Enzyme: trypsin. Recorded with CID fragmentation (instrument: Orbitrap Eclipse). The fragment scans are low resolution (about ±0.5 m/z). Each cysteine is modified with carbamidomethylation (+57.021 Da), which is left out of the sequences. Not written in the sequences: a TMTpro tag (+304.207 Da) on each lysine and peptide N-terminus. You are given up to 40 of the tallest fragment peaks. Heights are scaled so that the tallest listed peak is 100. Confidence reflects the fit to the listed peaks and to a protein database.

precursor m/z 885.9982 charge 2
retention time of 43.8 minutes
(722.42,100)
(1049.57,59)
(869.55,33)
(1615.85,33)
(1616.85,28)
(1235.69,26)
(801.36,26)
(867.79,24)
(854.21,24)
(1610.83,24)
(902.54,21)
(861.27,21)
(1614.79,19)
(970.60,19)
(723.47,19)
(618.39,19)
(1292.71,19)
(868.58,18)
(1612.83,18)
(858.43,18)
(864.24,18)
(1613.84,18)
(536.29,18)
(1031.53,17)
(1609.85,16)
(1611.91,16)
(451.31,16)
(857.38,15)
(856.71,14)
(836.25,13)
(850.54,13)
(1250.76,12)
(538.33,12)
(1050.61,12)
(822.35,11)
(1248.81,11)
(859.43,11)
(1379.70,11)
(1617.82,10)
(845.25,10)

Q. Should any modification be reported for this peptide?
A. No reportable modification.

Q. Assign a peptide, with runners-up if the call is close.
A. SSGPPATFPSSK, probability 0.99

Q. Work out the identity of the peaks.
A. 451.31 -> y1 or a2 | 536.29 -> b3 | 538.33 -> y2 | 618.39 -> y9^2 | 722.42 -> y4 | 723.47 -> y4 iso1 | 801.36 -> b6 | 869.55 -> y5 | 902.54 -> b7 | 970.60 -> y6 | 1031.53 -> b8-18 | 1049.57 -> b8 | 1050.61 -> b8 iso1 | 1235.69 -> y9 | 1292.71 -> y10 | 1379.70 -> y11